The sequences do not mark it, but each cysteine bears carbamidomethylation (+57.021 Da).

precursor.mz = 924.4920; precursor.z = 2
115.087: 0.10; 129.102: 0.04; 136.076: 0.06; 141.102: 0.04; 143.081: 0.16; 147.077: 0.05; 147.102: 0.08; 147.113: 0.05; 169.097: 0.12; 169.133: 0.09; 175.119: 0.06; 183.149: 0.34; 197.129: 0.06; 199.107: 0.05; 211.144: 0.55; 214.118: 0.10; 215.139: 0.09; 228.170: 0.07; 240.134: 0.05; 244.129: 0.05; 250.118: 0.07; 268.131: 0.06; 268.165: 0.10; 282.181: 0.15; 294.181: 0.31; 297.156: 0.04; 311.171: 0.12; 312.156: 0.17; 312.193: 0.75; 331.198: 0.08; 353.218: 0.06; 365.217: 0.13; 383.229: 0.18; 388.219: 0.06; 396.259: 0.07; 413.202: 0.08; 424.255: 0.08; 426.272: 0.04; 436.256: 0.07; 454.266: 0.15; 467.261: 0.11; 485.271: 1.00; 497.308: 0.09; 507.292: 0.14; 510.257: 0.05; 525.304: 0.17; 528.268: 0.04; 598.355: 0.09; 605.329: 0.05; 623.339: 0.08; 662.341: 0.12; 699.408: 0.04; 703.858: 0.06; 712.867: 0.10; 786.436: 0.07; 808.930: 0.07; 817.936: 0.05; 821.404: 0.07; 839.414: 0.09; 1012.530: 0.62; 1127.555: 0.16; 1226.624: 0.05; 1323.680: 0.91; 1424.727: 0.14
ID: AAAPLTPVDPESTLPGPSK, confident, 99%
Formula: C82H134N20O28 | Explained intensity: 89% | Backbone bonds with an ion: 15 of 18 | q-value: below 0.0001 | Protein: Uncharacterized protein (CHLRE_14g624900v5, A8IUF4) | Residues: 157-175 | Observed mass: 1846.969 Da | Order not fixed by the main ion series: P10-E11, P17-S18
Interpreted peaks:
115.087: 0.10 [a2]; 129.102: 0.04 [y1-H2O]; 136.076: 0.06 [n/a]; 141.102: 0.04 [AP-CO internal]; 143.081: 0.16 [b2]; 147.077: 0.05 [n/a]; 147.102: 0.08 [n/a]; 147.113: 0.05 [y1]; 169.097: 0.12 [AP internal]; 169.133: 0.09 [PV-CO internal]; 175.119: 0.06 [n/a]; 183.149: 0.34 [PL-CO internal]; 197.129: 0.06 [PV internal]; 199.107: 0.05 [TP internal]; 211.144: 0.55 [PL internal]; 214.118: 0.10 [b3]; 215.139: 0.09 [LT internal]; 228.170: 0.07 [n/a]; 240.134: 0.05 [AAP internal]; 244.129: 0.05 [n/a]; 250.118: 0.07 [n/a]; 268.131: 0.06 [n/a]; 268.165: 0.10 [LPG internal]; 282.181: 0.15 [APL internal]; 294.181: 0.31 [PLT-H2O internal]; 297.156: 0.04 [n/a]; 311.171: 0.12 [b4]; 312.156: 0.17 [PVD internal]; 312.193: 0.75 [PLT internal]; 331.198: 0.08 [y3]; 353.218: 0.06 [AAPL internal]; 365.217: 0.13 [LPGP internal]; 383.229: 0.18 [APLT internal]; 388.219: 0.06 [y4]; 396.259: 0.07 [a5]; 413.202: 0.08 [TPVD internal]; 424.255: 0.08 [b5]; 426.272: 0.04 [n/a]; 436.256: 0.07 [n/a]; 454.266: 0.15 [n/a]; 467.261: 0.11 [y5-H2O]; 485.271: 1.00 [y5]; 497.308: 0.09 [a6]; 507.292: 0.14 [b6-H2O]; 510.257: 0.05 [n/a]; 525.304: 0.17 [b6]; 528.268: 0.04 [PESTL internal]; 598.355: 0.09 [y6]; 605.329: 0.05 [n/a]; 623.339: 0.08 [PLTPVD internal]; 662.341: 0.12 [y13^2]; 699.408: 0.04 [y7]; 703.858: 0.06 [y14-H2O^2]; 712.867: 0.10 [y14^2]; 786.436: 0.07 [y8]; 808.930: 0.07 [y16-H2O^2]; 817.936: 0.05 [y16^2]; 821.404: 0.07 [n/a]; 839.414: 0.09 [n/a]; 1012.530: 0.62 [y10]; 1127.555: 0.16 [y11]; 1226.624: 0.05 [y12]; 1323.680: 0.91 [y13]; 1424.727: 0.14 [y14]

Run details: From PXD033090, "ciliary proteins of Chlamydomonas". Sample source (organism): Chlamydomonas reinhardtii. Sample conditions: strain: 21gr (CC-1690, mt+); genotype: wild type; material: cilia. Digestion: trypsin. Which instrument and fragmentation? Q Exactive HF and HCD.